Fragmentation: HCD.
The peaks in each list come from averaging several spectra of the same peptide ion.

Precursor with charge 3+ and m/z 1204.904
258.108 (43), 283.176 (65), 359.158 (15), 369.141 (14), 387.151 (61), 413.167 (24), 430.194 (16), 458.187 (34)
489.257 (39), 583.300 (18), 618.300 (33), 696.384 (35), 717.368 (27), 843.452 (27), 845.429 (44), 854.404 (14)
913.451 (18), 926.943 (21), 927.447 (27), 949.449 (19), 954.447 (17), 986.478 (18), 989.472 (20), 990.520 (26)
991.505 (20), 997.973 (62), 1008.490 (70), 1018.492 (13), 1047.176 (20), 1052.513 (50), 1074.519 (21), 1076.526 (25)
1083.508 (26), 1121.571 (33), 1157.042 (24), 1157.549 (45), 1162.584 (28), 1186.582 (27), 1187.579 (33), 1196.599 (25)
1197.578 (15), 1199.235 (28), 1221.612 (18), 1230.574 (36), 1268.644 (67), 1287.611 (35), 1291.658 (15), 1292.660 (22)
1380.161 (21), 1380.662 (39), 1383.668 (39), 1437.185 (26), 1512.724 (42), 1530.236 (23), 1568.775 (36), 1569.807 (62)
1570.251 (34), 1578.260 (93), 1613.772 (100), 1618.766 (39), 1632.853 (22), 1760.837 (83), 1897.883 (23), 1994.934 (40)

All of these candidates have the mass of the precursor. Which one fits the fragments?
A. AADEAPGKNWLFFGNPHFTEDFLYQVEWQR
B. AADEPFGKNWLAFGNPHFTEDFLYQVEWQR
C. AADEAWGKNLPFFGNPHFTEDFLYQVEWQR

A, which is AADEAPGKNWLFFGNPHFTEDFLYQVEWQR. How many b and y ions does each candidate match? 27 for A, 21 for B and 24 for C.

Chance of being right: 99%
Fragment matches: 489.257 y_3, 618.300 y_4, 717.368 y_5, 845.429 y_6, 1008.490 y_7, 1121.571 y_8, 1268.644 y_9, 1383.668 y_10, 1512.724 y_11, 1613.772 y_12, 1760.837 y_13, 1897.883 y_14, 949.449 y_14^2+, 1994.934 y_15, 997.973 y_15^2+, 1083.508 y_17^2+, 1157.042 y_18^2+, 1230.574 y_19^2+, 1380.161 y_21^2+, 1437.185 y_22^2+, 1578.260 y_25^2+, 1157.549 y_28^3+, 258.108 b_3, 387.151 b_4, 458.187 b_5, 854.404 b_9, 1618.766 b_15, 926.943 b_17^2+, 369.141 b_4-H2O, 359.158 a_4, 430.194 a_5, 1199.235 precursor-NH3^3+, 283.176 PGK internal, 413.167 DEAP internal, 583.300 PGKNW internal, 696.384 PGKNWL internal, 927.447 b_17^2+ isotope, 1380.662 y_21^2+ isotope